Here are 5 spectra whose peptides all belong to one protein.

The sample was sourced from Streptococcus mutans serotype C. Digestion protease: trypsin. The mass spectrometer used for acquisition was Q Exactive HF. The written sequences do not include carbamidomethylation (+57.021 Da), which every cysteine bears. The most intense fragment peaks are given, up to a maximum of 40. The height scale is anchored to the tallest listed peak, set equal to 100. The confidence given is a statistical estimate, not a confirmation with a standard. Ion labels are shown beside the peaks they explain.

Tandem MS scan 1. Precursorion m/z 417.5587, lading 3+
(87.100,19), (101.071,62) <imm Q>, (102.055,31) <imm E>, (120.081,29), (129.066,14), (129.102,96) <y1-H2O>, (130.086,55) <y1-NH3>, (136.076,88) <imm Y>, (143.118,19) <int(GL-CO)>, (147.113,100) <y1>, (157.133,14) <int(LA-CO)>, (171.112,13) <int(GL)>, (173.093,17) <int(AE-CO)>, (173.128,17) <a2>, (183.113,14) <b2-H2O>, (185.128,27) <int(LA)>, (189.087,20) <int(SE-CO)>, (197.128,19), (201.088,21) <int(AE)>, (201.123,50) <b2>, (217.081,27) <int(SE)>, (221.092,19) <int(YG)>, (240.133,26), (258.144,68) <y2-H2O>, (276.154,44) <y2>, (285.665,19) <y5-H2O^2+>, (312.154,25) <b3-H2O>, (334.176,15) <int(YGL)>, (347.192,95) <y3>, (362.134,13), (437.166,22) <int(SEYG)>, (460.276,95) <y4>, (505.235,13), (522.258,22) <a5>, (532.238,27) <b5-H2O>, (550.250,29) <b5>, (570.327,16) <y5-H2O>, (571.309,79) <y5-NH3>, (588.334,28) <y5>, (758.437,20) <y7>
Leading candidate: LSEYGLQLAEK
Match confidence: high, 99%

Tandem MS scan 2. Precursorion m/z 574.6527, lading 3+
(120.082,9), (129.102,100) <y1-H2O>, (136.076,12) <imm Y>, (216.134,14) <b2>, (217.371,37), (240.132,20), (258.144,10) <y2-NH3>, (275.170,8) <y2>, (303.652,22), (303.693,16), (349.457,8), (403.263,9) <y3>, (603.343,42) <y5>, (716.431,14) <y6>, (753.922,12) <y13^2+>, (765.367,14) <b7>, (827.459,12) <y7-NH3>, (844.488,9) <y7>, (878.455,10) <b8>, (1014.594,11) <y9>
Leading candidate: SKLSEYGLQLAEKQK
Match confidence: high, 99%

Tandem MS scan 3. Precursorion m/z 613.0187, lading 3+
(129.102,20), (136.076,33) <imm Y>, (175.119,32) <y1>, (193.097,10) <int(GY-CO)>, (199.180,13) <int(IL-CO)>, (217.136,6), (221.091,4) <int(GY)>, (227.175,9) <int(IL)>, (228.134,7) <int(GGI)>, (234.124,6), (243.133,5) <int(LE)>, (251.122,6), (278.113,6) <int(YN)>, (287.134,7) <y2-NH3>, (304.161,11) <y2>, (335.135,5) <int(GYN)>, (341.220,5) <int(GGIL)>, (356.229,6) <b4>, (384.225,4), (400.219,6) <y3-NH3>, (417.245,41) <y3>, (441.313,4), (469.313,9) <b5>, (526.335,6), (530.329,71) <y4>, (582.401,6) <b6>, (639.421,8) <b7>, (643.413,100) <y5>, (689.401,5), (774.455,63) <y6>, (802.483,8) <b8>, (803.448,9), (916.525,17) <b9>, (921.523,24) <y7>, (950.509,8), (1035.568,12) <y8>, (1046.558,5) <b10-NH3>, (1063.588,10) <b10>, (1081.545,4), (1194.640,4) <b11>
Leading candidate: IKGGILGYNFMLLLER
Match confidence: high, 98%

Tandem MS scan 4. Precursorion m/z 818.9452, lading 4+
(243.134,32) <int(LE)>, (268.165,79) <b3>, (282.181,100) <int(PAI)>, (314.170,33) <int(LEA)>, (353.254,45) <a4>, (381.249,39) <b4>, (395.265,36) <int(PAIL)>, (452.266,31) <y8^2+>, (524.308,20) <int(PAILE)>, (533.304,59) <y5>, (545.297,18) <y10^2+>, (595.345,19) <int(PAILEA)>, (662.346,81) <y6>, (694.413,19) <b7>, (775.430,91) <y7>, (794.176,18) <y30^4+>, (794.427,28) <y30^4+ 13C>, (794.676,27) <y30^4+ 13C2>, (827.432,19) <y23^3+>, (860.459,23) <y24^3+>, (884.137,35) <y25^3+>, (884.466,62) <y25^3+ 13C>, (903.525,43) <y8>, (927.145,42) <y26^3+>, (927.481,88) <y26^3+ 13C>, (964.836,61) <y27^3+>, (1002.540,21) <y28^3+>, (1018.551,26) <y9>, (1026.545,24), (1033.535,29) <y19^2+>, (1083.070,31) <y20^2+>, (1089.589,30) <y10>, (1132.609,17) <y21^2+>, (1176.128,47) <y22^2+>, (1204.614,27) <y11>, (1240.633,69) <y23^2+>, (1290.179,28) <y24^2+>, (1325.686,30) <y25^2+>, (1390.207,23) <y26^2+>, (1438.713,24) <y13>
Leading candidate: VPAILEAVESVVGRPAFVSFDADKLEGSLTR
Match confidence: high, 99%

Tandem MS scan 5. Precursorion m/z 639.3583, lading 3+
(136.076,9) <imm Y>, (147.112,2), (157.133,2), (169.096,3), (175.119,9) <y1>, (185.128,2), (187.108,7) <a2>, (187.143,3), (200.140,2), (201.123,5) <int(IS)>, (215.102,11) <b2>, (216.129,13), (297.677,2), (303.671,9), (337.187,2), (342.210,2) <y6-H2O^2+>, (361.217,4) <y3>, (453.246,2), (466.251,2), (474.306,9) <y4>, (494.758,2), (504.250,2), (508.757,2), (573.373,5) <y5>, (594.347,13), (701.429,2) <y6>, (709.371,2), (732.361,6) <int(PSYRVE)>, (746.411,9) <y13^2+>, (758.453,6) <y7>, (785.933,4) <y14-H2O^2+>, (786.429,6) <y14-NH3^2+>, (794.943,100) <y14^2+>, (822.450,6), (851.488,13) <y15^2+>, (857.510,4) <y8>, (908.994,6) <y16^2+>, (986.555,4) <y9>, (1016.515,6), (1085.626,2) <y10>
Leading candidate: VDIPSYRVEVGQVISVR
Match confidence: high, 99%

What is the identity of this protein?
Small ribosomal subunit protein uS4 (rpsD, P59133).

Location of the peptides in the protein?
SKLSEYGLQLAEKQK (42-56), LSEYGLQLAEK (44-54), IKGGILGYNFMLLLER (78-93), VDIPSYRVEVGQVISVR (127-143), VPAILEAVESVVGRPAFVSFDADKLEGSLTR (149-179).

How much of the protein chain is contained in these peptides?
Sequence coverage: 79/203 residues, 39%.